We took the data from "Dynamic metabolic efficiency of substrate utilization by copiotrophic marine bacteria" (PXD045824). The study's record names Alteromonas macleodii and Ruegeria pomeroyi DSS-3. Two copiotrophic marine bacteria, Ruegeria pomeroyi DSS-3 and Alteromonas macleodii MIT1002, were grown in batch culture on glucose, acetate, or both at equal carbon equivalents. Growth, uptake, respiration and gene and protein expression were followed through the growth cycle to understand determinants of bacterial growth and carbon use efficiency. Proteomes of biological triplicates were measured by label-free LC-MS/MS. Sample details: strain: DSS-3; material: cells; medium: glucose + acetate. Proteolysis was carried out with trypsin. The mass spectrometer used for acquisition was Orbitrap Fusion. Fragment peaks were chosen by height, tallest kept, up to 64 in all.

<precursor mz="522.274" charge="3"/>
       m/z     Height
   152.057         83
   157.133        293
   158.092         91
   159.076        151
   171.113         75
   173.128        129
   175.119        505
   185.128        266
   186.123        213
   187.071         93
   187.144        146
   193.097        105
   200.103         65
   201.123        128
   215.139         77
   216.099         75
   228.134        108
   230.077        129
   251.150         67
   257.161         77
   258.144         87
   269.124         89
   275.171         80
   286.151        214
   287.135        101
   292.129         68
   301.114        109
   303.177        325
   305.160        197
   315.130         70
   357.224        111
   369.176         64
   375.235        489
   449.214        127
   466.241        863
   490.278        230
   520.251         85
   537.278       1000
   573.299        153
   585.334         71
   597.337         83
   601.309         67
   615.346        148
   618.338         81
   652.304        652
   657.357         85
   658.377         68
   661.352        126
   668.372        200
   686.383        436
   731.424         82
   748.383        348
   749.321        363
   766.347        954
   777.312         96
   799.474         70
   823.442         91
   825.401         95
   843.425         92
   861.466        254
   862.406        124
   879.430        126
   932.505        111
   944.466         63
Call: GKTISAGALNDAYQR - 99%
Source protein: Outer membrane protein assembly factor BamA (bamA, Q5LSU6)
Residues: 75-89
Organism: Ruegeria pomeroyi
Measured neutral mass: 1563.800 Da
Order not shown by the fragments: G1-K2, T3-G7
Labelled peaks:
  157.133 internal-AL-CO
  158.092 y1-NH3
  159.076 internal-SA
  173.128 internal-IS-CO
  175.119 y1
  185.128 internal-AL
  186.123 b2
  187.071 internal-DA
  187.144 internal-TI-CO
  200.103 internal-AGA
  201.123 internal-IS
  215.139 internal-TI
  216.099 internal-SAG
  228.134 internal-LN
  230.077 internal-ND
  286.151 y2-NH3
  287.135 internal-SAGA
  292.129 internal-YQ
  301.114 internal-NDA
  303.177 y2
  449.214 y3-NH3
  466.241 y3
  520.251 y4-NH3
  537.278 y4
  597.337 b7-H2O
  615.346 b7
  652.304 y5
  668.372 b8-H2O
  686.383 b8
  749.321 y6-NH3
  766.347 y6
  799.474 b9
  862.406 y7-NH3
  879.430 y7